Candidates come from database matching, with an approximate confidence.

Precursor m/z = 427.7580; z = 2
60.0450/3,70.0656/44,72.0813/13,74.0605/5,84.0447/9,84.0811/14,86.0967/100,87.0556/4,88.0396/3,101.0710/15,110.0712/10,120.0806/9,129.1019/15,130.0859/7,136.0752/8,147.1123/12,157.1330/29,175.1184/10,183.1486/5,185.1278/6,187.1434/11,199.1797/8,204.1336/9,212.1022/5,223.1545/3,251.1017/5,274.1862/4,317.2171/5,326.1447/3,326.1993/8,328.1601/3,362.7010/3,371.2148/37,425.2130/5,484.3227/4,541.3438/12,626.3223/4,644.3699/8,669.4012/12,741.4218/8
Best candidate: LPNNVLGK (almost certain)
Elemental formula: C38H67N11O11
Precursor error: -0.8 ppm
Share of listed intensity explained: 63%
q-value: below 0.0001
Organism: Sparus aurata
Measured neutral mass: 853.501 Da
Order taken from the database: N3-V5
Explained peaks:
60.0450/3 "?",70.0656/44 "immonium P",72.0813/13 "immonium V",74.0605/5 "?",84.0447/9 "?",84.0811/14 "immonium K-17",86.0967/100 "immonium L/I",87.0556/4 "immonium N",88.0396/3 "?",101.0710/15 "?",110.0712/10 "?",120.0806/9 "?",129.1019/15 "y(1)-18",130.0859/7 "y(1)-17",136.0752/8 "?",147.1123/12 "y(1)",157.1330/29 "?",175.1184/10 "?",183.1486/5 "a(2)",185.1278/6 "?",187.1434/11 "?",199.1797/8 "?",204.1336/9 "y(2)",212.1022/5 "PN internal",223.1545/3 "?",251.1017/5 "?",274.1862/4 "?",317.2171/5 "y(3)",326.1447/3 "PNN internal",326.1993/8 "?",328.1601/3 "NNV internal",362.7010/3 "y(7)-17(2+)",371.2148/37 "y(7)(2+)",425.2130/5 "PNNV internal",484.3227/4 "?",541.3438/12 "?",626.3223/4 "?",644.3699/8 "y(6)",669.4012/12 "?",741.4218/8 "y(7)"

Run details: Material from Sparus aurata was analysed. Gilthead seabream were exposed to mild and more intense levels of different stressors (overcrowding, repeated net-handling, hypoxia) in triplicate tanks, with four fish per tank sampled. Skin mucus proteomes were profiled by shotgun proteomics to find minimally invasive stress biomarkers and stress-related pathway changes. Sample conditions: material: skin mucus; treatment: hypoxia. The protease here was trypsin. The mass spectrometer used for acquisition was Q Exactive.